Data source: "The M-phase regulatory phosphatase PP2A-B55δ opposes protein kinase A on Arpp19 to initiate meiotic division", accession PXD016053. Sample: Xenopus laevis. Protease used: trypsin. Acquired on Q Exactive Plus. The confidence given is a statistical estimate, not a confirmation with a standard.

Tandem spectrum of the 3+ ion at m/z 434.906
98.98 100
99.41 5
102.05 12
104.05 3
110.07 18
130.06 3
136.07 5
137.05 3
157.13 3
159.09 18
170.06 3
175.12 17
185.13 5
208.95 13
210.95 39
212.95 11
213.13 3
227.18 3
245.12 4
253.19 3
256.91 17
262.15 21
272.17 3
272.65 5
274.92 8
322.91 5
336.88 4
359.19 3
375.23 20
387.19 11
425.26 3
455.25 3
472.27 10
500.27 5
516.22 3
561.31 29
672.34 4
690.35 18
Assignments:
  175.12 y1+
  262.15 y2+
  375.23 y3+
  561.31 y4+
  690.35 y5+
  185.13 b2+
  387.19 b4+
  500.27 b5+
  245.12 y2-NH3+
  272.65 y4-NH3++
  672.34 y5-H2O+
  157.13 a2+
  359.19 a4+
  472.27 a5+
  102.05 Imm-E
  159.09 Imm-W
Leading candidate: LASDLLEWISR, 99%
Chemical formula: C59H95N15O18
Share of listed intensity explained: 42%
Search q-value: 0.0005
Precursor neutral mass: 1301.696 Da